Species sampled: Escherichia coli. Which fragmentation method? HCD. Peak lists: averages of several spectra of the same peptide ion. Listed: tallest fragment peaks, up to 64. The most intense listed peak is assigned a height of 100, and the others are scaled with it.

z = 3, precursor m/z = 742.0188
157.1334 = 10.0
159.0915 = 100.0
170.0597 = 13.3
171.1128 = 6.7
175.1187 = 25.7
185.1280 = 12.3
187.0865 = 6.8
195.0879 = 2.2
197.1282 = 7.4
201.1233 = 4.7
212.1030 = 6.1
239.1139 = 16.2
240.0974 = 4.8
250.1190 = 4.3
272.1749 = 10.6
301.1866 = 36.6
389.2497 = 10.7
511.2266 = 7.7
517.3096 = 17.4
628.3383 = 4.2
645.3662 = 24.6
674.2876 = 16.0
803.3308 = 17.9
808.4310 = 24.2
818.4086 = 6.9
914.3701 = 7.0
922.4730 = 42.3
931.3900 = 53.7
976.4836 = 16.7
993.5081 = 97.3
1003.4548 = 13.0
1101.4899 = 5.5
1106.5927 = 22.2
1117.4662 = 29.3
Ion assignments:
int(IA-CO) 157.1334
immonium W 159.0915
y1 175.1187
int(IA) 185.1280
b2 239.1139
y3 389.2497
b5 511.2266
y4 517.3096
y5-NH3 628.3383
y5 645.3662
b6 674.2876
b7 803.3308
y6 808.4310
b8-H2O 914.3701
y7 922.4730
y8-NH3 976.4836
y8 993.5081
y9 1106.5927
First choice: THTGNYEQ(deam)WIANYQQTLR
How sure: 55%
Lower-ranked matches: THTGNYEQWIAN(deam)YQQTLR, probability 20%; THTGN(deam)YEQWIANYQQTLR, probability 20%